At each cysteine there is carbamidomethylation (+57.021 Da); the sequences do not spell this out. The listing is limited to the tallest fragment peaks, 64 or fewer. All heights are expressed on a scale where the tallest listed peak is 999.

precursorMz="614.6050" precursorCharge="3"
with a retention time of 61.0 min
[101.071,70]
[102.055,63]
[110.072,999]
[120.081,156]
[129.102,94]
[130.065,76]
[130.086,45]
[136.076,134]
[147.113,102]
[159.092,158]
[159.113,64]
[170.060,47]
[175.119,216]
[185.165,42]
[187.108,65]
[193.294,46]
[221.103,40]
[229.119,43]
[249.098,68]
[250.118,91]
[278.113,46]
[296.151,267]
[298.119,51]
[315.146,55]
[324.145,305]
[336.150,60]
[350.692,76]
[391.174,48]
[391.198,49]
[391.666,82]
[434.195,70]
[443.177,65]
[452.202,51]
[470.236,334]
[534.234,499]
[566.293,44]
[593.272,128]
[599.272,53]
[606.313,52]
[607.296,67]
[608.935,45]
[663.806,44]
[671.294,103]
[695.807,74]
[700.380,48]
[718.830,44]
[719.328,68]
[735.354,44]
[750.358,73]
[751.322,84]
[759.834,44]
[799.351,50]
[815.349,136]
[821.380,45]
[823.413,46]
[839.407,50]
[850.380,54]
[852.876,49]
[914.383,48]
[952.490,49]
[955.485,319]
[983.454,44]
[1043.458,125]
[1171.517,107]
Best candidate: HWQFSELDQHPM(ox)DR
Probability correct: 0.99
PTMs: oxidation on M12
Molecular formula: C80H112N24O25S
Explained intensity: 69%
Backbone bonds with an ion: 10 of 13
Taxon: Homo sapiens
Observed mass: 1840.793 Da
Order not fixed by the main ion series: S5-E6, P11-D13
Matched peaks: [(101.07, "immonium Q"), (102.06, "immonium E"), (110.07, "immonium H"), (120.08, "immonium F"), (159.09, "immonium W"), (175.12, "y1"), (229.12, "int. LD"), (296.15, "a2"), (315.15, "int. WQ"), (324.15, "b2"), (336.15, "y5^2"), (391.17, "y6-18^2"), (391.67, "y6-17^2"), (434.20, "b3-18"), (452.20, "b3"), (470.24, "y4-64"), (534.23, "y4"), (593.27, "parent-64^3"), (599.27, "b4"), (607.30, "y5-64"), (608.94, "parent-17^3"), (663.81, "y11-64^2"), (671.29, "y5"), (695.81, "y11^2"), (735.35, "y6-64"), (751.32, "y12-17^2"), (759.83, "y12^2"), (799.35, "y6"), (815.35, "b6"), (850.38, "y7-64"), (852.88, "y13^2"), (914.38, "y7"), (1043.46, "b8"), (1171.52, "b9")]

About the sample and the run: Material from Homo sapiens was analysed. Sample details: material: saliva; clinical group: healthy; fraction: 6. Precursor fragmentation: HCD.